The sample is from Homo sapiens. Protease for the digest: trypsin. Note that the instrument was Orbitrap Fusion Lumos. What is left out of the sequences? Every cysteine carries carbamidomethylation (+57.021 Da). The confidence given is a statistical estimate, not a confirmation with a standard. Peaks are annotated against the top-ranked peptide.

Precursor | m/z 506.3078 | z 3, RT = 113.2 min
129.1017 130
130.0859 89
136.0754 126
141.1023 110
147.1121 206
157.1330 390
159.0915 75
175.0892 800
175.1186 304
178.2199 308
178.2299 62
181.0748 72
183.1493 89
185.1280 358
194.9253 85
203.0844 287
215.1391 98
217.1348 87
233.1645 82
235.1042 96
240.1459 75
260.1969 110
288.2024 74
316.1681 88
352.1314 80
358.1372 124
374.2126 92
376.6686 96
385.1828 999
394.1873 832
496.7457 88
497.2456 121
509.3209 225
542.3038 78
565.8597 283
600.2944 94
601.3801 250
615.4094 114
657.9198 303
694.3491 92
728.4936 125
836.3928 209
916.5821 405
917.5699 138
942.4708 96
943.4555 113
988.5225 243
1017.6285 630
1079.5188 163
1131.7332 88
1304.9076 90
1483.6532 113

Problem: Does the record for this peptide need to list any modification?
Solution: None.

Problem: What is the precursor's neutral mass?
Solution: The m/z less the proton mass (1.00728), all multiplied by 3, is 1515.902 Da.

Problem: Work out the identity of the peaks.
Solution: 147.11 (y1+), 260.20 (y2+), 615.41 (y5+), 728.49 (y6+), 916.58 (y8+), 1017.63 (y9+), 509.32 (y9++), 565.86 (y10++), 601.38 (y11++), 657.92 (y12++), 203.08 (b2+), 316.17 (b3+), 129.10 (y1-H2O+), 130.09 (y1-NH3+), 175.09 (a2+)

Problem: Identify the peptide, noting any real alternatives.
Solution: AMLALTSTLNKLIK 99%

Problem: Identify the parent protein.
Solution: Protein OS-9 (OS9, Q13438), residues 489 to 502.